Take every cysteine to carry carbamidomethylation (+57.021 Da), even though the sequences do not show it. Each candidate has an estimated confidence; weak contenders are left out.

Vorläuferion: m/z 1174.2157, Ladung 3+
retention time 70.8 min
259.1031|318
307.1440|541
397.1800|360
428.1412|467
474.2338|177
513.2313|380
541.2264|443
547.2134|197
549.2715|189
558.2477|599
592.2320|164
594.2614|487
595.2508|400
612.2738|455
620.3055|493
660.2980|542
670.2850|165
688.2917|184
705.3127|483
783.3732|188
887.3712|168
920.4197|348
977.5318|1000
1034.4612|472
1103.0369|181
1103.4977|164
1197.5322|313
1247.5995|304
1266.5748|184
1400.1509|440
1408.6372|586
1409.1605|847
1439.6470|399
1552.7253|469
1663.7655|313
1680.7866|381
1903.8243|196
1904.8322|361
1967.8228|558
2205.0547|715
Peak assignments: y2 at 307.1440 | y4 at 549.2715 | y5 at 620.3055 | y6 at 783.3732 | y7 at 920.4197 | y8 at 1034.4612 | y9 at 1197.5322 | y11 at 1439.6470 | y12 at 1552.7253 | y13 at 1680.7866 | y18 at 2205.0547 | y18++ at 1103.0369 | y24++ at 1408.6372 | b6 at 558.2477 | b7 at 705.3127 | y13-NH3 at 1663.7655 | y24-NH3++ at 1400.1509 | b5-NH3 at 428.1412 | b6-NH3 at 541.2264 | b7-NH3 at 688.2917 | internal-SGN at 259.1031 | internal-PGNQNT at 612.2738
Plausible peptides:
  ADSGNLFPGNQNTPAENIQLNQYNHYALECK, fairly high, 90%
Formula: C151H226N44O52S | Precursor error: +4.0 ppm | Cleavages seen: 13 of 30 | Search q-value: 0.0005 | Neutral mass: 3519.625 Da | Order not fixed by the main ion series: A1-L6, P8-T13, P14-I18, N21-Q22, L28-E29, C30-K31

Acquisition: The sample comes from Dreissena polymorpha. Proteins were cut into peptides with trypsin. The measurements were made on Q Exactive HF.